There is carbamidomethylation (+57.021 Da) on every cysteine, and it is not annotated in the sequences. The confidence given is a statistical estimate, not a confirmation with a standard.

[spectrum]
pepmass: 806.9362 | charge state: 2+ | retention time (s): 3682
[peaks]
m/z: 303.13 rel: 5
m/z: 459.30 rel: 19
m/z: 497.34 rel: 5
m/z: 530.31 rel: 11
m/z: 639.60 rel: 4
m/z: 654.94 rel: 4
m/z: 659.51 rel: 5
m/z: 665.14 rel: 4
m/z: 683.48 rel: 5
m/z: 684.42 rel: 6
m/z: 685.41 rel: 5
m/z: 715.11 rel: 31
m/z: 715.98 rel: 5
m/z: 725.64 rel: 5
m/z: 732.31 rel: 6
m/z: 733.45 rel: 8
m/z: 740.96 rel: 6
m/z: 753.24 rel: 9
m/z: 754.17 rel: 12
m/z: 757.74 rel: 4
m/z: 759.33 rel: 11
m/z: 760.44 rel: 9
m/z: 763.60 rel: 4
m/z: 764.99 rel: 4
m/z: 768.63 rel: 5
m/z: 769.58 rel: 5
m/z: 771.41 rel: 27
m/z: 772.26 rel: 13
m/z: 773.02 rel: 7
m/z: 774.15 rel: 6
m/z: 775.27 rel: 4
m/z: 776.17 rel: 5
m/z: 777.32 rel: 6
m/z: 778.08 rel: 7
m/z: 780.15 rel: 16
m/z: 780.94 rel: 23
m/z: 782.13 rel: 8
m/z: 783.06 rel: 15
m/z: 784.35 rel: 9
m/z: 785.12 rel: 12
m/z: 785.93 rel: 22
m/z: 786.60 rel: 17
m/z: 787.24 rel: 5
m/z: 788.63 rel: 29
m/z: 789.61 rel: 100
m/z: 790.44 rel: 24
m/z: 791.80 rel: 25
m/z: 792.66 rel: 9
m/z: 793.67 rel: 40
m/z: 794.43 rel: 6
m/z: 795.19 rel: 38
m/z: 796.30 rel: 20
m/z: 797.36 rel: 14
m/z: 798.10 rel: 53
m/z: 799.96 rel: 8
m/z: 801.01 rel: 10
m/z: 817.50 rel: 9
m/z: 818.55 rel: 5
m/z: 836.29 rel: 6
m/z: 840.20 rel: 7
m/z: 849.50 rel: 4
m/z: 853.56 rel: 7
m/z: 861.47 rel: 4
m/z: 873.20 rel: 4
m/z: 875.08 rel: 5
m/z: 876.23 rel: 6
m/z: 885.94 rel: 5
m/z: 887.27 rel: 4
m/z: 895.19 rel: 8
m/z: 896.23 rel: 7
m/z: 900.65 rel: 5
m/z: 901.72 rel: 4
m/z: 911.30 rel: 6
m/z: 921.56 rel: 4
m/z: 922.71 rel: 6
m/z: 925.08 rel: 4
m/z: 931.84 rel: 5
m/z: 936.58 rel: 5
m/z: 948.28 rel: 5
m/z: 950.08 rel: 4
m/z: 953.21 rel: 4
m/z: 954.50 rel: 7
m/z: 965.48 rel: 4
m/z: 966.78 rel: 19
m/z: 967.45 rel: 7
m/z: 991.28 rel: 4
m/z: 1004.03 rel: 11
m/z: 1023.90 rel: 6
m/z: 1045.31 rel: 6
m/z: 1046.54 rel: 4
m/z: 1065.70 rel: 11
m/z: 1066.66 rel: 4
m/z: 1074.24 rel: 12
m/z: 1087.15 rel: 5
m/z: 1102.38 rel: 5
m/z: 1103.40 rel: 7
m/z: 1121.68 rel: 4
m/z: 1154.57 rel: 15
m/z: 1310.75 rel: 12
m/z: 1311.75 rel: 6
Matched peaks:
| m/z | ion |
|---|---|
| 303.13 | y2 |
| 459.30 | y4 |
| 530.31 | y5 |
| 659.51 | y6 |
| 817.50 | y8 |
| 497.34 | b5 |
| 683.48 | b7 |
| 853.56 | b9 |
| 954.50 | b10 |
| 1154.57 | b12 |
| 1310.75 | b14 |
| 936.58 | b10-18 |
| 1065.70 | b11-18 |
| 798.10 | p-18^2+ |
| 818.55 | y8 isotope |
| 1066.66 | b11-18 isotope |
| 1311.75 | b14 isotope |
Proposed sequence: (carb)-VVLAAADLGTEAGVQR
Assignment confidence: 85%
Modified residues: carbamylation on the N-terminus; Formula: C68H117N21O24; Monoisotopic mass: 1611.8580 Da; Mass error: -0.1 ppm; Protein: Sepiapterin reductase (Spr, Q64105); Position in protein: 64-79; Neutral mass: 1611.858 Da

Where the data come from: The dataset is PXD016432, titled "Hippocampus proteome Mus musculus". The sample originates from Mus musculus. The digestion used trypsin. Spectra were recorded on Orbitrap Fusion ETD using CID fragmentation. The fragment scans are low resolution (about ±0.5 m/z).